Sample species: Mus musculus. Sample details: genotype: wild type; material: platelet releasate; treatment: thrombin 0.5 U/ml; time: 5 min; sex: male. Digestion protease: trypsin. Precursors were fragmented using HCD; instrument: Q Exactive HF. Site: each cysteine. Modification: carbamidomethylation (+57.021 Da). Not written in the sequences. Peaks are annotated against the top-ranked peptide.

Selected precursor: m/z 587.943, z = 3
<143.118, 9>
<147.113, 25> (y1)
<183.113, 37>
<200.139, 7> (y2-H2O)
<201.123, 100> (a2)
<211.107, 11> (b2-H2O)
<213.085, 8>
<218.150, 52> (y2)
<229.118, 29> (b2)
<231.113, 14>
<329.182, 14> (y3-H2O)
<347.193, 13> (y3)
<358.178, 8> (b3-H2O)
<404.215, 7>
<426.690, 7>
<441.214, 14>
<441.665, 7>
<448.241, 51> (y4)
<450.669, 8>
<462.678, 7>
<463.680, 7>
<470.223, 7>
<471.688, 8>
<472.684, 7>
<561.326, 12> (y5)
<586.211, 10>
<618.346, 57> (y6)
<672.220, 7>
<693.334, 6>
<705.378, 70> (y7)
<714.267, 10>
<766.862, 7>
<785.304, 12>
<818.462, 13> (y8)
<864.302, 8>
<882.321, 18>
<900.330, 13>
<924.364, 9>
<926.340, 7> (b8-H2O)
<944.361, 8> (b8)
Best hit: EVFTEQADLSGITEAK, carrying an aluminium ion in place of three protons (+23.958 Da) at an undetermined site (0.90)
Protein: Serine (or cysteine) peptidase inhibitor, clade A, member 3K (Serpina3k, A0A0R4J0I1) | Location: 335-350